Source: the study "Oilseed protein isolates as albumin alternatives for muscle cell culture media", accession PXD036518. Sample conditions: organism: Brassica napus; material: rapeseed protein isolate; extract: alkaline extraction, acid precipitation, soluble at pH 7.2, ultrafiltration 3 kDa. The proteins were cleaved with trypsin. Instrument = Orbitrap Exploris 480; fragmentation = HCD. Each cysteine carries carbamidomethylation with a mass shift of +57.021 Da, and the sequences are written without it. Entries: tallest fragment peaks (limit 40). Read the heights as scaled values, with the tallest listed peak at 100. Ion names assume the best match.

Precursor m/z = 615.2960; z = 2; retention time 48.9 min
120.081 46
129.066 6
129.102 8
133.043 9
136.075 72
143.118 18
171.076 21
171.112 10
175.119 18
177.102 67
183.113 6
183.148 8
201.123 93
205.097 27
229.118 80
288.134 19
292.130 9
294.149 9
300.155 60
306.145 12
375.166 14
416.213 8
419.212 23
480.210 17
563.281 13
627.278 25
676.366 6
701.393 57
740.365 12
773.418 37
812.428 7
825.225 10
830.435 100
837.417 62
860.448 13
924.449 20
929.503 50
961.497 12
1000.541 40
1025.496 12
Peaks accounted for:
294.15,y2
480.21,y4
627.28,y5
740.37,y6
837.42,y7
419.21,y7^2
924.45,y8
1025.50,y9
205.10,b2
306.15,b3
129.10,y1-H2O
416.21,y4-CH4SO
563.28,y5-CH4SO
676.37,y6-CH4SO
773.42,y7-CH4SO
860.45,y8-CH4SO
961.50,y9-CH4SO
288.13,b3-H2O
375.17,b4-H2O
177.10,a2
120.08,immonium F
Possible peptides:
#1 GFTSPLFGEM[Oxidation]K (99%)
Mods: oxidation on M10 | Chemical formula: C56H84N12O17S | Monoisotopic mass: 1228.5798 Da | Share of listed intensity explained: 41% | Backbone bonds with an ion: 7 of 10 | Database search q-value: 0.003
Likely interfering peptide: DLAVEGNEIIR, charge 2, m/z 614.83; its peaks: y1 175.12, b2 229.12, b3 300.16, y6 701.39, y7 830.44, y8 929.50, y9 1000.54